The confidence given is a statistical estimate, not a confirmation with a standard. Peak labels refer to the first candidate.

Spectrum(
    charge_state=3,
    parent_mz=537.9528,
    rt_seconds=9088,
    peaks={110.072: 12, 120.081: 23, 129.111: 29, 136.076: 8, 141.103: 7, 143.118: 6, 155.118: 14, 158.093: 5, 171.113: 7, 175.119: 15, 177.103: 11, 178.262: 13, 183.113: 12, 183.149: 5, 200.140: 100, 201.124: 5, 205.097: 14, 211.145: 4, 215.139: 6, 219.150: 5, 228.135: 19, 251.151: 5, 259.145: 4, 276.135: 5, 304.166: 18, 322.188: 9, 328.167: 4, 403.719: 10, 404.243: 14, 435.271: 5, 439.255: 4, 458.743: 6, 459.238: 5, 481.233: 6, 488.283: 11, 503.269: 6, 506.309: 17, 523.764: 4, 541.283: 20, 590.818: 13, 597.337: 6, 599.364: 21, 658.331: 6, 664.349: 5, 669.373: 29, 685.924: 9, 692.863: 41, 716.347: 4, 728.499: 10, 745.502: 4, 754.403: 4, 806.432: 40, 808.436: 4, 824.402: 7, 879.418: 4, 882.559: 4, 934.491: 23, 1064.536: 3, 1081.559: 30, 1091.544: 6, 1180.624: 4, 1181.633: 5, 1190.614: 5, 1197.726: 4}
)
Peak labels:
* 175.12 = y1 +R
* 322.19 = y2 +F
* 435.27 = y3 +L
* 506.31 = y4 +A
* 669.37 = y5 +Y
* 403.72 = y6++ +H
* 934.49 = y7 +Q
* 1081.56 = y8 +F
* 541.28 = y8++
* 1180.62 = y9 +V
* 590.82 = y9++
* 664.35 = y10++ +F
* 692.86 = y11++ +G
* 228.14 = b2 +NI
* 158.09 = y1-NH3
* 459.24 = y7-NH3++
* 1064.54 = y8-NH3
* 200.14 = a2
* 143.12 = internal IG-CO
* 171.11 = internal IG
* 177.10 = internal GF-CO
* 205.10 = internal GF
* 276.14 = internal FQ
* 304.17 = internal GFV
* 110.07 = immonium H
* 120.08 = immonium F
* 136.08 = immonium Y
* 1181.63 = y9 isotope
Assignment: NIGFVFQHYALFR
Certainty: 0.99
Next best: none in contention
PTMs: none
Formula: C79H110N20O17
Precursor mass error: +0.5 ppm
Intensity explained: 60%
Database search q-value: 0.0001
From protein: Probable sulfate uptake ABC transporter, ATP-binding protein (RHE_PE00256, Q2K0P8)
Residues: 75-87
Organism: Rhizobium etli
Precursor neutral mass: 1610.837 Da
Order not shown by the fragments: N1-I2

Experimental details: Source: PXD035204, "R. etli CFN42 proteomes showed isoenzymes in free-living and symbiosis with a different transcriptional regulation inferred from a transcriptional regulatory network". The sample was prepared from Rhizobium etli CFN 42. Sample details: strain: CFN42; material: free-living cells; setting: free-living culture; time: 6 h growth; medium: minimal medium with ammonium chloride and succinate. Proteins were subjected to digestion with trypsin. Precursors were fragmented using HCD; instrument: LTQ.